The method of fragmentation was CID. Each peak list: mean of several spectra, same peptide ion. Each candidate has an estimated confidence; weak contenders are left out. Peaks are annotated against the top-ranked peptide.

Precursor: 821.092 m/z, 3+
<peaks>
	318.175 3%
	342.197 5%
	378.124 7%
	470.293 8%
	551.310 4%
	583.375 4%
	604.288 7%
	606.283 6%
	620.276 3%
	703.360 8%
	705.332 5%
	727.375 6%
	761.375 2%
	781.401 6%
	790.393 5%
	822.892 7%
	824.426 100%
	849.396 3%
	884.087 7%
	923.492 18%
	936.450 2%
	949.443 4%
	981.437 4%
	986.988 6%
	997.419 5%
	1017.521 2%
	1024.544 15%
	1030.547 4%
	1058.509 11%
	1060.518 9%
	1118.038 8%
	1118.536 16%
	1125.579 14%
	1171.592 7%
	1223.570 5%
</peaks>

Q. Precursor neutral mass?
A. 2460.254 Da = 3 × (m/z − 1.00728).

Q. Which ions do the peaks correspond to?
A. y6+ 727.375, y7+ +P 824.426, y8+ +V 923.492, y9+ +T 1024.544, y10+ +T 1125.579, y17++ 986.988, y18++ +F 1060.518, y19++ +D 1118.038, b3+ +LLD 342.197, b5+ +FD 604.288, b6+ +V 703.360, b8+ +YD 981.437, b10+ +LE 1223.570, internal DFD 378.124, y19++ M+1 1118.536

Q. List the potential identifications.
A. LLDFDVYDLELTTVPTNSHLR (99%)

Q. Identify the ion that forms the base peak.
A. m/z 824.426 is y7+: the last 7 residues (PTNSHLR), charge 1+.